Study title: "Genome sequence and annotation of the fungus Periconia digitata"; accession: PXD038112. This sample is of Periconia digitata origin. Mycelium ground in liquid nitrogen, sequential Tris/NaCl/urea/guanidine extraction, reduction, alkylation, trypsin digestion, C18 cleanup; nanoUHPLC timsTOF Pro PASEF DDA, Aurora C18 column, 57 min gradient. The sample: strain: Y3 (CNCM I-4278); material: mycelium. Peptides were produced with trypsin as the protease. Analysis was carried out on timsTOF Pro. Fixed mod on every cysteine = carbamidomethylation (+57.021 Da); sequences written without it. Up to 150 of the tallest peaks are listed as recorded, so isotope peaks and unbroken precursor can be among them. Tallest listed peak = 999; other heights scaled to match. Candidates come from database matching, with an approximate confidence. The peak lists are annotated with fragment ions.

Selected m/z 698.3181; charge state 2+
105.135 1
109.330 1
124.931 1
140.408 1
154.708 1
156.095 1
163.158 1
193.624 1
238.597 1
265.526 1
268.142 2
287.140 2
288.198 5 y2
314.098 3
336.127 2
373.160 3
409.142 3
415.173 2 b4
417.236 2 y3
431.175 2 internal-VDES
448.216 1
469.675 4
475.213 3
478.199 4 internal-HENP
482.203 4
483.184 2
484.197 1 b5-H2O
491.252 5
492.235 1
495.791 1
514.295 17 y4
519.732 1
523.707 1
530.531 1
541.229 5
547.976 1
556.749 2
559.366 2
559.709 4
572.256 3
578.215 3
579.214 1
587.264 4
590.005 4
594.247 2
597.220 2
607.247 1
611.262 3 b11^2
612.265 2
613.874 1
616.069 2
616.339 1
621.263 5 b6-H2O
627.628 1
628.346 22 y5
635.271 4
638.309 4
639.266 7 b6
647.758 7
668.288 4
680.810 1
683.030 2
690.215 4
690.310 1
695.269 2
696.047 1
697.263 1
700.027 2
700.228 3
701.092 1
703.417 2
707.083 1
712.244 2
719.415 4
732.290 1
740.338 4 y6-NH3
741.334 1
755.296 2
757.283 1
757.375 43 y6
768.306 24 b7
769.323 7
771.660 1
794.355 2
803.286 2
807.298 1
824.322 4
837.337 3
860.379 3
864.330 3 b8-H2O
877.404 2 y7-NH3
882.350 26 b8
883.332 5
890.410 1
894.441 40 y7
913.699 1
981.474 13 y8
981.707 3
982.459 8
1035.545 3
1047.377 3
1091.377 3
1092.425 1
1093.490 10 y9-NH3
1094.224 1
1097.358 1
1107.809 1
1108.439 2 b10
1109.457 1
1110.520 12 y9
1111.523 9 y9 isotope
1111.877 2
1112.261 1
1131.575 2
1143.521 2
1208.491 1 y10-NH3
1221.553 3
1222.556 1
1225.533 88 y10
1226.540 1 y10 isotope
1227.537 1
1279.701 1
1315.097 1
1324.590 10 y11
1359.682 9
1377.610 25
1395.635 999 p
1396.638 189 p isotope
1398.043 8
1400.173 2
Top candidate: AVDESHENPEIR - 0.99
Modifications: none
Calculated mass: 1394.6426 Da
Mass error: -15.0 ppm
Bonds covered: 11 of 11
Taxon: Periconia digitata